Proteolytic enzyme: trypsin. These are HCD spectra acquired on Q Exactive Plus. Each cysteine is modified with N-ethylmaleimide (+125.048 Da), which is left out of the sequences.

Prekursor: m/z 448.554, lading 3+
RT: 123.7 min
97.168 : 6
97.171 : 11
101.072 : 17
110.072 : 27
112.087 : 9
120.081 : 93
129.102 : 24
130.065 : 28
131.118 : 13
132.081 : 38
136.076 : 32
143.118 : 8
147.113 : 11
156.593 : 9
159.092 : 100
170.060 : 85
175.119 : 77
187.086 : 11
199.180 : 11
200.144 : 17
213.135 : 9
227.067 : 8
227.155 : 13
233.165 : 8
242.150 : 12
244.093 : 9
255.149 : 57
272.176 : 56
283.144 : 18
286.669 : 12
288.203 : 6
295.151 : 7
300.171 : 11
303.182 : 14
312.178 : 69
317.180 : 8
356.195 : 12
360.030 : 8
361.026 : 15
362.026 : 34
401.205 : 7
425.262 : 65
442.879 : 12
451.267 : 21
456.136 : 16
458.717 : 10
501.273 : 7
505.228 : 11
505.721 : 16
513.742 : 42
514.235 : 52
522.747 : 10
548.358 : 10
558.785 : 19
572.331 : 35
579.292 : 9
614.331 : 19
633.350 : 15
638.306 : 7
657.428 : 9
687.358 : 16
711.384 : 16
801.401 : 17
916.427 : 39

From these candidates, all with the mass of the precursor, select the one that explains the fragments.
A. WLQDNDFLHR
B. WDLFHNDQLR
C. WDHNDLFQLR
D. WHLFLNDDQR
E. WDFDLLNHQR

Candidate A: WLQDNDFLHR.

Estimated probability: 0.99
Peak assignments: 175.119: y1; 312.178: y2; 156.593: y2²⁺; 425.262: y3; 213.135: y3²⁺; 572.331: y4; 286.669: y4²⁺; 687.358: y5; 801.401: y6; 401.205: y6²⁺; 916.427: y7; 458.717: y7²⁺; 522.747: y8²⁺; 579.292: y9²⁺; 300.171: b2; 295.151: y2-NH3; 513.742: y8-H2O²⁺; 514.235: y8-NH3²⁺; 272.176: a2; 442.879: precursor-NH3³⁺; 242.150: int. LQ; 244.093: int. QD; 101.072: Q immonium; 110.072: H immonium; 112.087: R-NH3 immonium; 120.081: F immonium; 159.092: W immonium